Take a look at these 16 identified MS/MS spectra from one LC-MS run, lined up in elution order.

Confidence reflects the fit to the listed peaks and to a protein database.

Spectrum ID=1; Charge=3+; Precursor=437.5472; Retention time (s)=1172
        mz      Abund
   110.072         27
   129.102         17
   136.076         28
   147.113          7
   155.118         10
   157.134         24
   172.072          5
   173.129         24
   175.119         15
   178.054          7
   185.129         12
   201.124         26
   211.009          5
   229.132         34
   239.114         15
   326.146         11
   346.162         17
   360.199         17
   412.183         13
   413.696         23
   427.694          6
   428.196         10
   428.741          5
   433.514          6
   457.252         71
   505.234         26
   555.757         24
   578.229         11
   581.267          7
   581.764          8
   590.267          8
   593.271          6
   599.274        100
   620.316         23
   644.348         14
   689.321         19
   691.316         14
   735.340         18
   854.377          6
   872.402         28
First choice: LSTHHDYPGQR [99%]
Formula: C56H83N19O18 | Intensity explained: 73% | Backbone bonds with an ion: 9 of 10 | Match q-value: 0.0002 | Observed mass: 1309.620 Da
Annotation: {"175.12": "y(1)", "360.20": "y(3)", "457.25": "y(4)", "229.13": "y(4)^2", "620.32": "y(5)", "735.34": "y(6)", "872.40": "y(7)", "505.23": "y(8)^2", "555.76": "y(9)^2", "599.27": "y(10)^2", "201.12": "b(2)", "691.32": "b(6)", "346.16": "b(6)^2", "854.38": "b(7)", "427.69": "b(7)^2", "428.20": "y(7)-NH3^2", "590.27": "y(10)-H2O^2", "173.13": "a(2)", "239.11": "int. TH", "326.15": "int. STH", "110.07": "imm H", "136.08": "imm Y"}

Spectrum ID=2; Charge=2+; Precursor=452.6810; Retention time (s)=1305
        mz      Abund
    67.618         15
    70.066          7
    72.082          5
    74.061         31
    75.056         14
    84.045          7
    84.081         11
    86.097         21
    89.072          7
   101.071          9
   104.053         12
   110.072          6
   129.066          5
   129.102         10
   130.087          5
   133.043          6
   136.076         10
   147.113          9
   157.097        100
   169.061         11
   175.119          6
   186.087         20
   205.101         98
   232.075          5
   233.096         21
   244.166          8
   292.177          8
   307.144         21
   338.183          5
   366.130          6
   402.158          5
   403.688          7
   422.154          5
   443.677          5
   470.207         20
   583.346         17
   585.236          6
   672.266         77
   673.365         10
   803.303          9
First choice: TMSDYC[+57.0215]K [99%]
Formula: C36H57N9O14S2 | Intensity explained: 55% | Backbone bonds with an ion: 6 of 6 | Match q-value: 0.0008 | Observed mass: 903.347 Da
Annotation: {"147.11": "y(1)", "307.14": "y(2)", "470.21": "y(3)", "585.24": "y(4)", "672.27": "y(5)", "803.30": "y(6)", "402.16": "y(6)^2", "233.10": "b(2)", "129.10": "y(1)-H2O", "130.09": "y(1)-NH3", "74.06": "a(1)", "205.10": "a(2)", "443.68": "precursor-H2O^2", "366.13": "int. SDY", "84.08": "imm K-NH3", "104.05": "imm M", "133.04": "imm C(cam)", "136.08": "imm Y"}

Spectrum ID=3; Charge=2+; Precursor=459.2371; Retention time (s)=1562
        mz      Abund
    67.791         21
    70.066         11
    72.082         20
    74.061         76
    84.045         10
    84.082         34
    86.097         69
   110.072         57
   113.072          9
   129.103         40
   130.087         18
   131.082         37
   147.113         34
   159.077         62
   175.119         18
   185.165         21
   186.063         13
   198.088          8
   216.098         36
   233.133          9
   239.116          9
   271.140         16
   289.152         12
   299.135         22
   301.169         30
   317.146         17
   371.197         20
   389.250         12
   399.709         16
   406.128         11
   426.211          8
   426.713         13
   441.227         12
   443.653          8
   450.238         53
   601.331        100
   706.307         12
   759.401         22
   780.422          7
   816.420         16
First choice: TGGTPDTLR [99%]
Formula: C37H64N12O15 | Intensity explained: 57% | Backbone bonds with an ion: 6 of 8 | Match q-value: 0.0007 | Observed mass: 916.460 Da
Annotation: {"175.12": "y(1)", "389.25": "y(3)", "601.33": "y(5)", "301.17": "y(5)^2", "759.40": "y(7)", "816.42": "y(8)", "159.08": "b(2)", "216.10": "b(3)", "317.15": "b(4)", "371.20": "y(7)-H2O^2", "399.71": "y(8)-H2O^2", "198.09": "b(3)-H2O", "299.14": "b(4)-H2O", "74.06": "a(1)", "131.08": "a(2)", "289.15": "a(4)", "70.07": "imm P", "86.10": "imm L/I"}

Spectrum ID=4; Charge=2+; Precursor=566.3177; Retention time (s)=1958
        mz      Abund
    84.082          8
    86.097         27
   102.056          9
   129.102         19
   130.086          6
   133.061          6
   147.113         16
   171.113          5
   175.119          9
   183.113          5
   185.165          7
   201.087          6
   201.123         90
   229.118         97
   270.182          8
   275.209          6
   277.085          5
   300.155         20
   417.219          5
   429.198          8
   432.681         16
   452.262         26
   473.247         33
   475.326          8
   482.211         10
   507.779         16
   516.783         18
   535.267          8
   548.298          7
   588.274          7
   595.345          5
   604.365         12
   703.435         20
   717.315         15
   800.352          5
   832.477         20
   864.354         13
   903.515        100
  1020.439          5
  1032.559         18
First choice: VEAEVESLKK [99%]
Formula: C49H86N12O18 | Intensity explained: 76% | Backbone bonds with an ion: 8 of 9 | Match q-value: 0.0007 | Observed mass: 1130.621 Da
Annotation: {"147.11": "y(1)", "275.21": "y(2)", "475.33": "y(4)", "604.37": "y(5)", "703.44": "y(6)", "832.48": "y(7)", "903.52": "y(8)", "452.26": "y(8)^2", "1032.56": "y(9)", "516.78": "y(9)^2", "229.12": "b(2)", "300.16": "b(3)", "429.20": "b(4)", "129.10": "y(1)-H2O", "130.09": "y(1)-NH3", "507.78": "y(9)-H2O^2", "201.12": "a(2)", "201.09": "int. EA", "84.08": "imm K-NH3", "86.10": "imm L/I", "102.06": "imm E"}
Probably mixed in: LGVM[+15.9949]EDPSNR (2+), giving b(2) 171.11, y(1) 175.12, b(3) 270.18, b(4) 417.22, y(4) 473.25, y(5) 588.27, y(6) 717.32, y(7) 864.35, y(9) 1020.44

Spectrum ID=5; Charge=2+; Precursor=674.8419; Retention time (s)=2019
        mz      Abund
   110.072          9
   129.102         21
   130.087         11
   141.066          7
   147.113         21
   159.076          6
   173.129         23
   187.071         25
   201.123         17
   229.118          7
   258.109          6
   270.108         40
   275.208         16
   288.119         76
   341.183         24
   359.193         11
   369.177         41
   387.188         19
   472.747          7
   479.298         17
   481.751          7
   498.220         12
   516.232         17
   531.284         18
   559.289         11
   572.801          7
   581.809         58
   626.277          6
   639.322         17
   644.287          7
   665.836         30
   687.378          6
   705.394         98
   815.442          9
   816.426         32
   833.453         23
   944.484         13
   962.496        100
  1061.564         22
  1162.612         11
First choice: ADTVEQPEGFKK [99%]
Formula: C59H93N15O21 | Intensity explained: 96% | Backbone bonds with an ion: 9 of 11 | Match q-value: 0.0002 | Observed mass: 1347.669 Da
Annotation: {"147.11": "y(1)", "275.21": "y(2)", "479.30": "y(4)", "705.39": "y(6)", "833.45": "y(7)", "962.50": "y(8)", "481.75": "y(8)^2", "1061.56": "y(9)", "531.28": "y(9)^2", "1162.61": "y(10)", "581.81": "y(10)^2", "639.32": "y(11)^2", "187.07": "b(2)", "288.12": "b(3)", "387.19": "b(4)", "516.23": "b(5)", "644.29": "b(6)", "129.10": "y(1)-H2O", "130.09": "y(1)-NH3", "687.38": "y(6)-H2O", "815.44": "y(7)-H2O", "816.43": "y(7)-NH3", "944.48": "y(8)-H2O", "472.75": "y(8)-H2O^2", "572.80": "y(10)-H2O^2", "270.11": "b(3)-H2O", "369.18": "b(4)-H2O", "498.22": "b(5)-H2O", "626.28": "b(6)-H2O", "159.08": "a(2)", "359.19": "a(4)", "665.84": "precursor-H2O^2", "173.13": "int. TV-CO", "201.12": "int. TV", "229.12": "int. VE", "258.11": "int. EQ", "559.29": "int. PEGFK"}

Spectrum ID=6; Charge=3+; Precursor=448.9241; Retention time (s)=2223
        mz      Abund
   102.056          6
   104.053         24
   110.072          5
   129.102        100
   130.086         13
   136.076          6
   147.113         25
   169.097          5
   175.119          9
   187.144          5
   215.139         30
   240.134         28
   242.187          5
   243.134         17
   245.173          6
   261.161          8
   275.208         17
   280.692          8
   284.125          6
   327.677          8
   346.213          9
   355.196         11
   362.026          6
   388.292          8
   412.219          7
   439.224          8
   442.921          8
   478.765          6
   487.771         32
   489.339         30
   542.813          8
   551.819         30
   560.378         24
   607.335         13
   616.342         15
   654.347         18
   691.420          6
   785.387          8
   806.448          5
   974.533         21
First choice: LEKPADMATIKK [99%]
Formula: C59H105N15O18S | Intensity explained: 89% | Backbone bonds with an ion: 10 of 11 | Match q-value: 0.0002 | Observed mass: 1343.750 Da
Annotation: {"147.11": "y(1)", "275.21": "y(2)", "388.29": "y(3)", "489.34": "y(4)", "245.17": "y(4)^2", "560.38": "y(5)", "280.69": "y(5)^2", "691.42": "y(6)", "346.21": "y(6)^2", "806.45": "y(7)", "974.53": "y(9)", "487.77": "y(9)^2", "551.82": "y(10)^2", "616.34": "y(11)^2", "243.13": "b(2)", "654.35": "b(6)", "327.68": "b(6)^2", "785.39": "b(7)", "129.10": "y(1)-H2O", "130.09": "y(1)-NH3", "478.77": "y(9)-H2O^2", "542.81": "y(10)-H2O^2", "607.34": "y(11)-H2O^2", "261.16": "b(5)-H2O^2", "215.14": "a(2)", "442.92": "precursor-H2O^3", "169.10": "int. PA", "242.19": "int. IK", "284.13": "int. PAD", "355.20": "int. EKP", "412.22": "int. KPAD", "102.06": "imm E", "104.05": "imm M"}

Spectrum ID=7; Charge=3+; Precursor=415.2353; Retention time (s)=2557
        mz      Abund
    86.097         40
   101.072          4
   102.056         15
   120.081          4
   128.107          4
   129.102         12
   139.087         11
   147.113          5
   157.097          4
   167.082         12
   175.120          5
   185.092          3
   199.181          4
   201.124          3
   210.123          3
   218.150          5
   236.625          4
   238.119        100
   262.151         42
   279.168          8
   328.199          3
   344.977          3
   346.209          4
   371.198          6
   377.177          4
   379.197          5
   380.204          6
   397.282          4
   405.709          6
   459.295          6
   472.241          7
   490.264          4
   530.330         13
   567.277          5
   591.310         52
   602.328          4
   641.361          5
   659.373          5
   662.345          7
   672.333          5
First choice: VKEDIEALQAK [99%]
Formula: C54H94N14O19 | Intensity explained: 30% | Backbone bonds with an ion: 7 of 10 | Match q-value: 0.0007 | Observed mass: 1242.684 Da
Annotation: {"147.11": "y(1)", "218.15": "y(2)", "346.21": "y(3)", "459.30": "y(4)", "530.33": "y(5)", "659.37": "y(6)", "472.24": "b(4)", "236.63": "b(4)^2", "129.10": "y(1)-H2O", "201.12": "y(2)-NH3", "328.20": "y(3)-H2O", "641.36": "y(6)-H2O", "86.10": "imm L/I", "101.07": "imm Q", "102.06": "imm E"}

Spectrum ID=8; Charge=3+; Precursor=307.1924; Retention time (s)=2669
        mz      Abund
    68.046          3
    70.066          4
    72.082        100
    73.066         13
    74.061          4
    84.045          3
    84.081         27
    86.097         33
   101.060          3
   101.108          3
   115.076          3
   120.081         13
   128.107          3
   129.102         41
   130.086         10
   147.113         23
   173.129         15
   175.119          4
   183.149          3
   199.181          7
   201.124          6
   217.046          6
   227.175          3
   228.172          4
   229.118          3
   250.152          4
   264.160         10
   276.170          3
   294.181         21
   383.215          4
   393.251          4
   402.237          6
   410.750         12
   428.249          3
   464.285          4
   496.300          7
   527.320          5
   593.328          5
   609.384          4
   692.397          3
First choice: VKVEAVFK [99%]
Formula: C44H74N10O11 | Intensity explained: 72% | Backbone bonds with an ion: 7 of 7 | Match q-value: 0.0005 | Observed mass: 918.555 Da
Annotation: {"147.11": "y(1)", "74.06": "y(1)^2", "294.18": "y(2)", "393.25": "y(3)", "464.29": "y(4)", "593.33": "y(5)", "692.40": "y(6)", "410.75": "y(7)^2", "228.17": "b(2)", "527.32": "b(5)", "264.16": "b(5)^2", "129.10": "y(1)-H2O", "130.09": "y(1)-NH3", "276.17": "y(2)-H2O", "402.24": "y(7)-NH3^2", "201.12": "int. VE-CO", "229.12": "int. VE", "428.25": "int. KVEA", "72.08": "imm V", "84.05": "imm E-H2O", "84.08": "imm K-NH3", "101.11": "imm K", "120.08": "imm F"}

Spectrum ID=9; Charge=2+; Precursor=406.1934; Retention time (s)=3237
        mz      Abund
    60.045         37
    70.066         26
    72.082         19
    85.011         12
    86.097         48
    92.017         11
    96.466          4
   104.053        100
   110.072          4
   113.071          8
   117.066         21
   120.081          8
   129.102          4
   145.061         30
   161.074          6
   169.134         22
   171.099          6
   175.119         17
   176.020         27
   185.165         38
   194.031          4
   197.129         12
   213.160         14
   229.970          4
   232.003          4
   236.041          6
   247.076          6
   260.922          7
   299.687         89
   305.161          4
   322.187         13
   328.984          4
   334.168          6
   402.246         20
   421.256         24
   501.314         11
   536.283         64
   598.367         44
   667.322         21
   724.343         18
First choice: SGMDVFR [99%]
Formula: C34H54N10O11S | Intensity explained: 47% | Backbone bonds with an ion: 6 of 6 | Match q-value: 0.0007 | Observed mass: 810.372 Da
Annotation: {"175.12": "y(1)", "322.19": "y(2)", "421.26": "y(3)", "536.28": "y(4)", "667.32": "y(5)", "334.17": "y(5)^2", "724.34": "y(6)", "145.06": "b(2)", "305.16": "y(2)-NH3", "60.05": "a(1)", "117.07": "a(2)", "247.08": "int. MD", "72.08": "imm V", "104.05": "imm M", "120.08": "imm F"}

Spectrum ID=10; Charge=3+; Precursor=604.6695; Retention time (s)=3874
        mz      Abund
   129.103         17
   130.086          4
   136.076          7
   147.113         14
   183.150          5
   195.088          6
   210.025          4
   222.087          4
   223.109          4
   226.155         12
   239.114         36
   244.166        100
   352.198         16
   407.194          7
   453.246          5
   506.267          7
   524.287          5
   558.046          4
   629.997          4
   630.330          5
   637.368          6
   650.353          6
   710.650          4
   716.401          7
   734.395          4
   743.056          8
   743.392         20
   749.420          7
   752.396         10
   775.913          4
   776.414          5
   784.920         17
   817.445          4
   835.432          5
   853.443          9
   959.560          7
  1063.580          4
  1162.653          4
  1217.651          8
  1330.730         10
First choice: THLTALDTPLVYKDPK [99%]
Formula: C83H134N20O25 | Intensity explained: 76% | Backbone bonds with an ion: 11 of 15 | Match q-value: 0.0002 | Observed mass: 1810.987 Da
Annotation: {"147.11": "y(1)", "244.17": "y(2)", "650.35": "y(5)", "749.42": "y(6)", "959.56": "y(8)", "239.11": "b(2)", "352.20": "b(3)", "453.25": "b(4)", "524.29": "b(5)", "637.37": "b(6)", "752.40": "b(7)", "853.44": "b(8)", "1063.58": "b(10)", "1162.65": "b(11)", "784.92": "b(14)^2", "129.10": "y(1)-H2O", "130.09": "y(1)-NH3", "226.16": "y(2)-H2O", "835.43": "b(8)-H2O", "775.91": "b(14)-H2O^2", "776.41": "b(14)-NH3^2", "407.19": "int. YKD", "716.40": "int. PLVYKD", "136.08": "imm Y"}

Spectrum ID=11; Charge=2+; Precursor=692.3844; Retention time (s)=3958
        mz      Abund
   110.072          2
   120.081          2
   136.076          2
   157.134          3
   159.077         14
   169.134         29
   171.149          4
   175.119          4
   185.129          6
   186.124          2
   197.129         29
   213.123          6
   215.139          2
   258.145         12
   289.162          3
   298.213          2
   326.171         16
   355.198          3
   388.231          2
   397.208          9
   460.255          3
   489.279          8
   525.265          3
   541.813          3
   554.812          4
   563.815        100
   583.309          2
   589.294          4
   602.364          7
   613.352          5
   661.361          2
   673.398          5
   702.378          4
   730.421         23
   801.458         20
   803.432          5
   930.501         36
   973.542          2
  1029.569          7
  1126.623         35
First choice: TGVPVEAGALTVNR [99%]
Formula: C59H102N18O20 | Intensity explained: 90% | Backbone bonds with an ion: 12 of 13 | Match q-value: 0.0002 | Observed mass: 1382.754 Da
Annotation: {"175.12": "y(1)", "289.16": "y(2)", "388.23": "y(3)", "489.28": "y(4)", "602.36": "y(5)", "673.40": "y(6)", "730.42": "y(7)", "801.46": "y(8)", "930.50": "y(9)", "1029.57": "y(10)", "1126.62": "y(11)", "563.82": "y(11)^2", "613.35": "y(12)^2", "159.08": "b(2)", "258.15": "b(3)", "355.20": "b(4)", "583.31": "b(6)", "554.81": "y(11)-H2O^2", "157.13": "int. AL-CO", "169.13": "int. VP-CO", "185.13": "int. AL", "197.13": "int. VP", "215.14": "int. LT", "326.17": "int. PVE", "397.21": "int. PVEA", "525.27": "int. PVEAGA"}

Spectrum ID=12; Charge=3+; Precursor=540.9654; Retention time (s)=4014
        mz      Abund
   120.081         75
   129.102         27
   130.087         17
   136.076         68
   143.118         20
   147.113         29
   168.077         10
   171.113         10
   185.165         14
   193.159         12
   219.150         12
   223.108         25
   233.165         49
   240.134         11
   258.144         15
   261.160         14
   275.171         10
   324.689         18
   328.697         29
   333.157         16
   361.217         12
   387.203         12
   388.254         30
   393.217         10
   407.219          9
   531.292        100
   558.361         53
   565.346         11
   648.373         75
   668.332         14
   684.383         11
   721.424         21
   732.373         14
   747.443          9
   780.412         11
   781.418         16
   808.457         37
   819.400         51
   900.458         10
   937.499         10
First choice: KHTFGLESYGILQK [99%]
Formula: C75H117N19O21 | Intensity explained: 47% | Backbone bonds with an ion: 7 of 13 | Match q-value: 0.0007 | Observed mass: 1619.874 Da
Annotation: {"147.11": "y(1)", "275.17": "y(2)", "388.25": "y(3)", "558.36": "y(5)", "721.42": "y(6)", "361.22": "y(6)^2", "808.46": "y(7)", "937.50": "y(8)", "684.38": "b(6)", "407.22": "b(7)^2", "900.46": "b(8)", "129.10": "y(1)-H2O", "130.09": "y(1)-NH3", "258.14": "y(2)-NH3", "143.12": "int. GL-CO", "171.11": "int. GL", "120.08": "imm F", "136.08": "imm Y"}

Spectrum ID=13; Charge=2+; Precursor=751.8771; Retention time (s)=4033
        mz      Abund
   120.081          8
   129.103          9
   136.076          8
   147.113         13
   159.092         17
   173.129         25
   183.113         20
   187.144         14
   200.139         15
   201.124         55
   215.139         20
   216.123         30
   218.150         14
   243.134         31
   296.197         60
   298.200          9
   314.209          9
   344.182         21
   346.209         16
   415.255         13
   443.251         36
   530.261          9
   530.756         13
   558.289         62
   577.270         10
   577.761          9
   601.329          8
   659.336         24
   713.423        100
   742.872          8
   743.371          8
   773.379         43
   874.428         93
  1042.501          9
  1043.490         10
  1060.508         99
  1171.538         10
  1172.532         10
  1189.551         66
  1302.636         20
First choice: VTIEWTNTPDGAAK [99%]
Formula: C66H103N17O23 | Intensity explained: 82% | Backbone bonds with an ion: 10 of 13 | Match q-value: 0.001 | Observed mass: 1501.740 Da
Annotation: {"147.11": "y(1)", "218.15": "y(2)", "346.21": "y(4)", "558.29": "y(6)", "659.34": "y(7)", "773.38": "y(8)", "874.43": "y(9)", "1060.51": "y(10)", "530.76": "y(10)^2", "1189.55": "y(11)", "1302.64": "y(12)", "201.12": "b(2)", "314.21": "b(3)", "443.25": "b(4)", "129.10": "y(1)-H2O", "200.14": "y(2)-H2O", "1043.49": "y(10)-NH3", "1171.54": "y(11)-H2O", "1172.53": "y(11)-NH3", "183.11": "b(2)-H2O", "296.20": "b(3)-H2O", "173.13": "a(2)", "415.26": "a(4)", "742.87": "precursor-H2O^2", "743.37": "precursor-NH3^2", "187.14": "int. TI-CO", "215.14": "int. TI", "243.13": "int. IE", "344.18": "int. TIE", "530.26": "int. TIEW", "159.09": "imm W"}

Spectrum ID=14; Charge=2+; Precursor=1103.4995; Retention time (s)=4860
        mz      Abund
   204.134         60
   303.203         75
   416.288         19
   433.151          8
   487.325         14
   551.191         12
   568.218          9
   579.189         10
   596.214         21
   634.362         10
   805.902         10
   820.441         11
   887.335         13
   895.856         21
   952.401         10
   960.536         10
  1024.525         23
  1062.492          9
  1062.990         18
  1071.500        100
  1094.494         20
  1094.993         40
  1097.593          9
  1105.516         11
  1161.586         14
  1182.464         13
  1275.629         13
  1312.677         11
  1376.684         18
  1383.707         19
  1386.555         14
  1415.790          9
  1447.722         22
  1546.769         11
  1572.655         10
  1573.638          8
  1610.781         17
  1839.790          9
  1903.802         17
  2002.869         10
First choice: GTC[+57.0215]NYYATNHGFWM[+15.9949]AIVGK [99%]
Formula: C99H140N26O28S2 | Intensity explained: 87% | Backbone bonds with an ion: 13 of 18 | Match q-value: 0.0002 | Observed mass: 2204.984 Da
Annotation: {"204.13": "y(2)", "303.20": "y(3)", "416.29": "y(4)", "487.33": "y(5)", "634.36": "y(6)", "820.44": "y(7)", "1024.53": "y(9)", "1161.59": "y(10)", "1275.63": "y(11)", "1376.68": "y(12)", "1447.72": "y(13)", "1610.78": "y(14)", "805.90": "y(14)^2", "433.15": "b(4)", "596.21": "b(5)", "1182.46": "b(10)", "1386.56": "b(12)", "1572.66": "b(13)", "895.86": "b(15)^2", "1903.80": "b(16)", "952.40": "b(16)^2", "2002.87": "b(17)", "960.54": "y(9)-CH4SO", "1097.59": "y(10)-CH4SO", "1312.68": "y(12)-CH4SO", "579.19": "b(5)-NH3", "887.34": "b(15)-NH3^2", "1839.79": "b(16)-CH4SO", "568.22": "a(5)", "1071.50": "precursor-CH4SO^2", "1094.49": "precursor-H2O^2", "1094.99": "precursor-NH3^2"}

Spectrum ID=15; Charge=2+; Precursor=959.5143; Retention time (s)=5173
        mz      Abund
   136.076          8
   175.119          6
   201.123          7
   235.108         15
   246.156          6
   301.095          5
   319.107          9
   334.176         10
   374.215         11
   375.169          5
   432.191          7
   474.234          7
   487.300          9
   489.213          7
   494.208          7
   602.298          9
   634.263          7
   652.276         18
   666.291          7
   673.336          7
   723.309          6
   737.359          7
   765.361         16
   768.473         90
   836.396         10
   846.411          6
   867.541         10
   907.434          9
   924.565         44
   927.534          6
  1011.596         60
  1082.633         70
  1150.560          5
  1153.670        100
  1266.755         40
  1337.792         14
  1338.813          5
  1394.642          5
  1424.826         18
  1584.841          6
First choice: YAVC[+57.0215]SAIAASGVPALLQAR [99%]
Formula: C84H140N24O25S | Intensity explained: 88% | Backbone bonds with an ion: 15 of 18 | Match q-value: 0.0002 | Observed mass: 1917.014 Da
Annotation: {"175.12": "y(1)", "246.16": "y(2)", "374.22": "y(3)", "487.30": "y(4)", "768.47": "y(7)", "867.54": "y(8)", "924.57": "y(9)", "1011.60": "y(10)", "1082.63": "y(11)", "1153.67": "y(12)", "1266.76": "y(13)", "1337.79": "y(14)", "1424.83": "y(15)", "1584.84": "y(16)", "235.11": "b(2)", "334.18": "b(3)", "494.21": "b(4)", "652.28": "b(6)", "765.36": "b(7)", "836.40": "b(8)", "907.43": "b(9)", "1150.56": "b(12)", "634.26": "b(6)-H2O", "301.10": "int. C[+57.0215]SA-H2O", "319.11": "int. C[+57.0215]SA", "432.19": "int. C[+57.0215]SAI", "136.08": "imm Y"}

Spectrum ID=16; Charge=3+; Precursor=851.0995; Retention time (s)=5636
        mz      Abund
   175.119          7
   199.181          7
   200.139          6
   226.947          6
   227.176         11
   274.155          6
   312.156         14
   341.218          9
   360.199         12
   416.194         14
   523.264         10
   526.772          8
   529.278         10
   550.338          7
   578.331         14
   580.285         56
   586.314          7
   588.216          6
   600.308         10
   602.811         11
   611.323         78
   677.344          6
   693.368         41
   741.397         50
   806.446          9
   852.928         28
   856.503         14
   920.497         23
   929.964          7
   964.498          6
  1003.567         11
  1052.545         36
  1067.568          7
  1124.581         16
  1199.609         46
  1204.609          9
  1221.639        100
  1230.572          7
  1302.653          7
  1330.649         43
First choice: VLDHLYPVDFMPGFNLIGYANR [99%]
Formula: C120H175N29O31S | Intensity explained: 87% | Backbone bonds with an ion: 14 of 21 | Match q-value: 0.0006 | Observed mass: 2550.277 Da
Annotation: {"175.12": "y(1)", "360.20": "y(3)", "523.26": "y(4)", "580.29": "y(5)", "693.37": "y(6)", "806.45": "y(7)", "920.50": "y(8)", "1067.57": "y(9)", "1124.58": "y(10)", "1221.64": "y(11)", "611.32": "y(11)^2", "578.33": "b(5)", "741.40": "b(6)", "1052.55": "b(9)", "526.77": "b(9)^2", "1199.61": "b(10)", "600.31": "b(10)^2", "1330.65": "b(11)", "929.96": "b(16)^2", "1204.61": "y(11)-NH3", "602.81": "y(11)-NH3^2", "550.34": "a(5)", "1302.65": "a(11)", "199.18": "int. LI-CO", "227.18": "int. LI", "312.16": "int. PVD", "341.22": "int. NLI", "416.19": "int. PGFN", "529.28": "int. PGFNL"}

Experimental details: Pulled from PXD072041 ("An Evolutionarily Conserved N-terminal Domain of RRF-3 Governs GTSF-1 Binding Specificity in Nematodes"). Species listed for the study: Caenorhabditis briggsae and Pristionchus pacificus. The sample: material: whole animals (gravid adults); genotype: wild type; treatment: IgG control (rabbit IgG); time: adult; extract: immunoprecipitation. Peptides were generated by digestion with trypsin. Precursors were fragmented using HCD; instrument: Q Exactive Plus.